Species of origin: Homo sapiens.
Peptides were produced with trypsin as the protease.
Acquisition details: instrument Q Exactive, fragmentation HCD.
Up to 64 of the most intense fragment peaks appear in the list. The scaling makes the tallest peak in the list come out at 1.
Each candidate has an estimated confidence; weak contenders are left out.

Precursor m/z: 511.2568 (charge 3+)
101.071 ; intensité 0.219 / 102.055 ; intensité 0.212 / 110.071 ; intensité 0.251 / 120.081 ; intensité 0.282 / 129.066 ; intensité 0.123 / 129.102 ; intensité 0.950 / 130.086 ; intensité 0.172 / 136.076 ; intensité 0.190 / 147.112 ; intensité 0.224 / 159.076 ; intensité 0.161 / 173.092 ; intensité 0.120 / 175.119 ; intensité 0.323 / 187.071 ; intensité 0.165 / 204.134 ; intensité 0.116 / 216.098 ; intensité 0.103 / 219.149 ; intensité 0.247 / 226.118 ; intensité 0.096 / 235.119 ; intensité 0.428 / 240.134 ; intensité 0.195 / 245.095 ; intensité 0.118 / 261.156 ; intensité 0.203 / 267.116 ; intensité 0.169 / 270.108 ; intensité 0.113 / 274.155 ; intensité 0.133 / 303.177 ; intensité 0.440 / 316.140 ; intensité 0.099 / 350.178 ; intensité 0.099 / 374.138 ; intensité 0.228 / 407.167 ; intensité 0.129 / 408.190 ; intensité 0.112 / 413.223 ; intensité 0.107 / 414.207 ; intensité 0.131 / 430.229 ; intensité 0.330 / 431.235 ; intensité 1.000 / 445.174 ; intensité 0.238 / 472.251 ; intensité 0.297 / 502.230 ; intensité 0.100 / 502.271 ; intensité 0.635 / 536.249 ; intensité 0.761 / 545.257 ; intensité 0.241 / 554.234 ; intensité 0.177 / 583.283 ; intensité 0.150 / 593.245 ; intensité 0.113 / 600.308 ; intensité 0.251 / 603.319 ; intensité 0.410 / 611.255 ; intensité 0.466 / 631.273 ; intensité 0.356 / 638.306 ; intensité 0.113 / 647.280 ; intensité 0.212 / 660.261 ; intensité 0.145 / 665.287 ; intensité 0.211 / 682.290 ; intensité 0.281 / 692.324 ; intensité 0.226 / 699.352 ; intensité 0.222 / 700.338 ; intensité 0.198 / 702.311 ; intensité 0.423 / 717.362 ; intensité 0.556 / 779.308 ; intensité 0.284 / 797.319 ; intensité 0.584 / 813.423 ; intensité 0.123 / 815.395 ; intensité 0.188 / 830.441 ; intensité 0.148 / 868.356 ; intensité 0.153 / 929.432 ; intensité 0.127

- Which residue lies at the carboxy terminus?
  Arginine [R].

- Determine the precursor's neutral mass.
  Subtract 1.00728 from the m/z and multiply the result by 3: 1530.749 Da.

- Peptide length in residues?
  Its length is 14 residues.

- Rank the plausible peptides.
  KEPM[+15.9949]EALNTAQGAR (99%)

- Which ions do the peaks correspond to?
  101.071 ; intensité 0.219 Q immonium / 102.055 ; intensité 0.212 E immonium / 110.071 ; intensité 0.251 n/a / 120.081 ; intensité 0.282 n/a / 129.066 ; intensité 0.123 n/a / 129.102 ; intensité 0.950 n/a / 130.086 ; intensité 0.172 n/a / 136.076 ; intensité 0.190 n/a / 147.112 ; intensité 0.224 n/a / 159.076 ; intensité 0.161 n/a / 173.092 ; intensité 0.120 n/a / 175.119 ; intensité 0.323 y(1) / 187.071 ; intensité 0.165 n/a / 204.134 ; intensité 0.116 n/a / 216.098 ; intensité 0.103 n/a / 219.149 ; intensité 0.247 n/a / 226.118 ; intensité 0.096 n/a / 235.119 ; intensité 0.428 n/a / 240.134 ; intensité 0.195 b(2)-H2O / 245.095 ; intensité 0.118 n/a / 261.156 ; intensité 0.203 n/a / 267.116 ; intensité 0.169 n/a / 270.108 ; intensité 0.113 n/a / 274.155 ; intensité 0.133 n/a / 303.177 ; intensité 0.440 y(3) / 316.140 ; intensité 0.099 b(5)++ / 350.178 ; intensité 0.099 y(7)-H2O++ / 374.138 ; intensité 0.228 int(EPM[+15.9949]) / 407.167 ; intensité 0.129 n/a / 408.190 ; intensité 0.112 n/a / 413.223 ; intensité 0.107 y(4)-H2O / 414.207 ; intensité 0.131 y(4)-NH3 / 430.229 ; intensité 0.330 n/a / 431.235 ; intensité 1.000 y(4) / 445.174 ; intensité 0.238 int(PM[+15.9949]EA) / 472.251 ; intensité 0.297 n/a / 502.230 ; intensité 0.100 b(4) / 502.271 ; intensité 0.635 y(5) / 536.249 ; intensité 0.761 n/a / 545.257 ; intensité 0.241 n/a / 554.234 ; intensité 0.177 n/a / 583.283 ; intensité 0.150 n/a / 593.245 ; intensité 0.113 n/a / 600.308 ; intensité 0.251 n/a / 603.319 ; intensité 0.410 y(6) / 611.255 ; intensité 0.466 n/a / 631.273 ; intensité 0.356 b(5) / 638.306 ; intensité 0.113 n/a / 647.280 ; intensité 0.212 n/a / 660.261 ; intensité 0.145 n/a / 665.287 ; intensité 0.211 n/a / 682.290 ; intensité 0.281 n/a / 692.324 ; intensité 0.226 n/a / 699.352 ; intensité 0.222 y(7)-H2O / 700.338 ; intensité 0.198 y(7)-NH3 / 702.311 ; intensité 0.423 b(6) / 717.362 ; intensité 0.556 y(7) / 779.308 ; intensité 0.284 n/a / 797.319 ; intensité 0.584 n/a / 813.423 ; intensité 0.123 y(8)-NH3 / 815.395 ; intensité 0.188 b(7) / 830.441 ; intensité 0.148 y(8) / 868.356 ; intensité 0.153 n/a / 929.432 ; intensité 0.127 b(8)

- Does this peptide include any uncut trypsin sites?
  The missed-cleavage count is 1, with no cut after K1.

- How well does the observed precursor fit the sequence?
  The calculated value is m/z 511.2560, and the resulting error is +1.6 ppm.

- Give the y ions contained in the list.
  y1, y3, y4, y5, y6, y7 and y8.